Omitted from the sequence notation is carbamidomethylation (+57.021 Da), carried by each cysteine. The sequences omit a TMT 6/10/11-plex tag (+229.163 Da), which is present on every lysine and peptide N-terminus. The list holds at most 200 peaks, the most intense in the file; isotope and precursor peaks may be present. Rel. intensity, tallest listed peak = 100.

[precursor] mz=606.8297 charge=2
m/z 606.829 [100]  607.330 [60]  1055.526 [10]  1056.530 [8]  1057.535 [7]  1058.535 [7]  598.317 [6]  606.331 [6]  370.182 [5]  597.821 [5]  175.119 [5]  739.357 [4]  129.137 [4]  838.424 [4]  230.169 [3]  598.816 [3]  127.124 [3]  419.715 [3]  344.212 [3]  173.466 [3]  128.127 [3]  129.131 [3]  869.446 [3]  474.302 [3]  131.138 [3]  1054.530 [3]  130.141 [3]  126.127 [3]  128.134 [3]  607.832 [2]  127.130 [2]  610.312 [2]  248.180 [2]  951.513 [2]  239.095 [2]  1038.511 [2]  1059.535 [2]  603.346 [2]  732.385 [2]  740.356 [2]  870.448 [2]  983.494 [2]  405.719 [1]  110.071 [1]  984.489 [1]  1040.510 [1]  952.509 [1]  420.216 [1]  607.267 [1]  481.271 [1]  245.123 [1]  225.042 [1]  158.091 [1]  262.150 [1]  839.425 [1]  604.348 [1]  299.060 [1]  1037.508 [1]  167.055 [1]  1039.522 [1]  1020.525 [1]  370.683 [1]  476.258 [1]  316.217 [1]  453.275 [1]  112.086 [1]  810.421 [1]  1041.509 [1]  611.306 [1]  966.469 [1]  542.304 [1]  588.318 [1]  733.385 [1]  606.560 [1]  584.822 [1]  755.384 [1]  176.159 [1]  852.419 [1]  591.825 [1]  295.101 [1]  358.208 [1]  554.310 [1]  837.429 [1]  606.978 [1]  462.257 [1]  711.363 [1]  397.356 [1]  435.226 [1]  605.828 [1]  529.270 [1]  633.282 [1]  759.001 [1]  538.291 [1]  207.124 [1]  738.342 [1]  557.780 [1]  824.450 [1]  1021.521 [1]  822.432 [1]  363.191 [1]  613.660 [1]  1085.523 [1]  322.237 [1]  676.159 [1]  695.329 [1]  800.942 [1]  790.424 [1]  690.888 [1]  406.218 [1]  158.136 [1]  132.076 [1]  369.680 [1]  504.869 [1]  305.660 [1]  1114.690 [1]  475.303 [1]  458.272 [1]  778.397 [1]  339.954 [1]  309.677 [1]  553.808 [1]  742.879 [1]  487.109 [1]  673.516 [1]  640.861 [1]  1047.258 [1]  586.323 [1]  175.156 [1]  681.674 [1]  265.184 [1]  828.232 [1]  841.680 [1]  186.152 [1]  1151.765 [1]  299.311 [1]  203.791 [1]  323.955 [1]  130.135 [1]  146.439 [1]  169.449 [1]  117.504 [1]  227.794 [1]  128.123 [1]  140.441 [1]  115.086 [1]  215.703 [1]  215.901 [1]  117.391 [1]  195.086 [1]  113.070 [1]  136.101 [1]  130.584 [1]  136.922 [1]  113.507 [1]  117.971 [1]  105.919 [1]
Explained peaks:
* 175.12 = y1
* 262.15 = y2
* 474.30 = y4
* 603.35 = y5
* 732.39 = y6
* 869.45 = y7
* 435.23 = y7²⁺
* 344.21 = b1
* 481.27 = b2
* 610.31 = b3
* 739.36 = b4
* 370.18 = b4²⁺
* 838.42 = b5
* 419.72 = b5²⁺
* 951.51 = b6
* 476.26 = b6²⁺
* 158.09 = y1-NH3
* 245.12 = y2-NH3
* 358.21 = y3-NH3
* 586.32 = y5-NH3
* 852.42 = y7-NH3
* 1020.53 = b7-H2O
* 316.22 = a1
* 453.28 = a2
* 711.36 = a4
* 597.82 = precursor-H2O²⁺
* 598.32 = precursor-NH3²⁺
* 606.83 = precursor²⁺
* 110.07 = imm H
* 112.09 = imm R-NH3
* 230.17 = cleaved tag
* 126.13 = reporter ion
* 127.12 = reporter ion
* 127.13 = reporter ion
* 128.12 = reporter ion
* 128.13 = reporter ion
* 128.13 = reporter ion
* 129.13 = reporter ion
* 129.14 = reporter ion
* 130.14 = reporter ion
* 130.14 = reporter ion
* 131.14 = reporter ion
* 370.68 = b4²⁺ isotope
* 420.22 = b5²⁺ isotope
* 475.30 = y4 isotope
* 598.82 = precursor-NH3²⁺ isotope
* 604.35 = y5 isotope
* 607.33 = precursor²⁺ isotope
* 607.83 = precursor²⁺ 2nd isotope
* 733.39 = y6 isotope
* 740.36 = b4 isotope
* 839.43 = b5 isotope
* 870.45 = y7 isotope
* 952.51 = b6 isotope
* 1021.52 = b7-H2O isotope
ID: NHEEVISR (confidence 99%)
Bond coverage: 7 of 7; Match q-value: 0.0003; Source protein: Uncharacterized protein (CTHT_0007400, G0RYP3); Taxon: Chaetomium thermophilum

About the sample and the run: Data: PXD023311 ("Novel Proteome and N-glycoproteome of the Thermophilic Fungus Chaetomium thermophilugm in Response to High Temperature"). The sample was taken from Thermochaetoides thermophila. Experimental condition: strain: CGMCC 3.17990; material: mycelium; medium: CCM medium; time: 3 days growth; temperature: 30, 50 and 55 °C mixed in one TMT set; fraction: 4. Cleavage enzyme: trypsin. Tandem mass spectra were obtained on Q Exactive Plus by means of HCD fragmentation.